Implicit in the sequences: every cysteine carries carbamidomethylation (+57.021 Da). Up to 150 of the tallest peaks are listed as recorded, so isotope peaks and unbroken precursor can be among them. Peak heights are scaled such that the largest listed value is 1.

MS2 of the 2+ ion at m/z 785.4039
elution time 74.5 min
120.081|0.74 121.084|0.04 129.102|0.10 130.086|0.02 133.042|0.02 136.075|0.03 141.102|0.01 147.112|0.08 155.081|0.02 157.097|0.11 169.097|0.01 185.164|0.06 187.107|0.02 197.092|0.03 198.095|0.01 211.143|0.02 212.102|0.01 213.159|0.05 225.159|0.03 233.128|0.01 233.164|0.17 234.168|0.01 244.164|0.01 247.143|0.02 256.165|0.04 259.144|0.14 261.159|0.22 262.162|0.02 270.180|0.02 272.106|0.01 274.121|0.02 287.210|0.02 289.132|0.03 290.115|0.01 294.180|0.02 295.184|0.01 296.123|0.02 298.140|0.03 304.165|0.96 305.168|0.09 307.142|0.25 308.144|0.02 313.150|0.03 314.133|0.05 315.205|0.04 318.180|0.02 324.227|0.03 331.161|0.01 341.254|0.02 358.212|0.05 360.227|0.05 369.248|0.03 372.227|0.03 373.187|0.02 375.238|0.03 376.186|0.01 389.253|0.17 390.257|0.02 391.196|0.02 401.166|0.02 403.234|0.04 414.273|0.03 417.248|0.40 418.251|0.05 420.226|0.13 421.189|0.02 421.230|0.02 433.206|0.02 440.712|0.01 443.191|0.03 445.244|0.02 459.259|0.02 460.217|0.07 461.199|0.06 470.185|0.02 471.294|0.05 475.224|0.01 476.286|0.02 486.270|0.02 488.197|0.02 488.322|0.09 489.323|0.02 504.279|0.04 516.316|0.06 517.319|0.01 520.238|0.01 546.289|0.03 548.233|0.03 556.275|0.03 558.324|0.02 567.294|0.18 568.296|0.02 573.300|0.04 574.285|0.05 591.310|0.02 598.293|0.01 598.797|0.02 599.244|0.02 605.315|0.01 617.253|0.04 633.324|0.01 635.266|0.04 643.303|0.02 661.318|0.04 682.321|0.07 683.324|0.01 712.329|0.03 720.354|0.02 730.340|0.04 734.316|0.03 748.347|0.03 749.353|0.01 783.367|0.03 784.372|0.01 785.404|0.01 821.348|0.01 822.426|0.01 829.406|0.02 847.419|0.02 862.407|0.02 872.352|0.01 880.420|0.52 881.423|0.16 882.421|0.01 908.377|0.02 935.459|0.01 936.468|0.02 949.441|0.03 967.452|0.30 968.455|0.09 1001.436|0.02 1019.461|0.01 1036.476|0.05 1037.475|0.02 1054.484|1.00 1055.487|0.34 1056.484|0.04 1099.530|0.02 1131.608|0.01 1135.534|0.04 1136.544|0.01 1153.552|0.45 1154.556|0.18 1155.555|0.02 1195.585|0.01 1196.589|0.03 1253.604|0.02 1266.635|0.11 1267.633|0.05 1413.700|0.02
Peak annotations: 147.112 (y1 +K); 307.142 (y2 +C); 420.226 (y3 +L); 567.294 (y4 +F); 682.321 (y5 +D); 783.367 (y6 +T); 880.420 (y7 +P); 440.712 (y7++); 967.452 (y8 +S); 1054.484 (y9 +S); 1153.552 (y10 +V); 1266.635 (y11 +L); 1413.700 (y12 +F); 157.097 (b2 +GV); 304.165 (b3 +F); 417.248 (b4 +L); 516.316 (b5 +V); 130.086 (y1-NH3); 289.132 (y2-H2O); 290.115 (y2-NH3); 862.407 (y7-H2O); 949.441 (y8-H2O); 475.224 (y8-H2O++); 1036.476 (y9-H2O); 1135.534 (y10-H2O); 129.102 (a2); 389.253 (a4); 488.322 (a5); 785.404 (prec++); 169.097 (VS-H2O internal); 185.164 (LV-CO internal); 187.107 (VS internal); 213.159 (LV internal); 233.164 (FL-CO internal); 247.143 (VF internal); 261.159 (FL internal); 274.121 (LC internal); 296.123 (PTD-H2O internal); 314.133 (PTD internal); 360.227 (VFL internal); 376.186 (DFL internal); 401.166 (SPTD internal); 421.189 (FLC internal); 461.199 (PTDF internal); 574.285 (PTDFL internal); 734.316 (PTDFLC internal); 120.081 (Imm-F); 133.042 (Imm-C(cam)); 121.084 (Imm-F isotope); 234.168 (FL-CO internal isotope); 262.162 (FL internal isotope); 305.168 (b3 isotope); 308.144 (y2 isotope); 390.257 (a4 isotope); 418.251 (b4 isotope); 421.230 (y3 isotope); 489.323 (a5 isotope); 517.319 (b5 isotope); 568.296 (y4 isotope); 683.324 (y5 isotope); 784.372 (y6 isotope); 881.423 (y7 isotope); 882.421 (y7 2nd isotope); 968.455 (y8 isotope); 1037.475 (y9-H2O isotope); 1055.487 (y9 isotope); 1056.484 (y9 2nd isotope); 1136.544 (y10-H2O isotope); 1154.556 (y10 isotope); 1155.555 (y10 2nd isotope); 1267.633 (y11 isotope)
Possible sequences:
1. GVFLVSSPTDFLCK (confident)
Modifications: only the fixed ones
Explained intensity: 81%
Cleavages seen: 12 of 13
Protein: Uncharacterized protein LOC116295464 (LOC116295464, A0A6P8HUT7)
Location: 25-38
Measured neutral mass: 1568.793 Da
Residues whose order the peaks leave open: G1-V2

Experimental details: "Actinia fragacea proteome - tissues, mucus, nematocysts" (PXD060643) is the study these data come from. Sampled organism(s): Actinia fragacea. Experimental condition: material: nematocysts; extract: SDT buffer protein extract, trypsin digest. Protease: trypsin. The mass spectrometer was Q Exactive HF.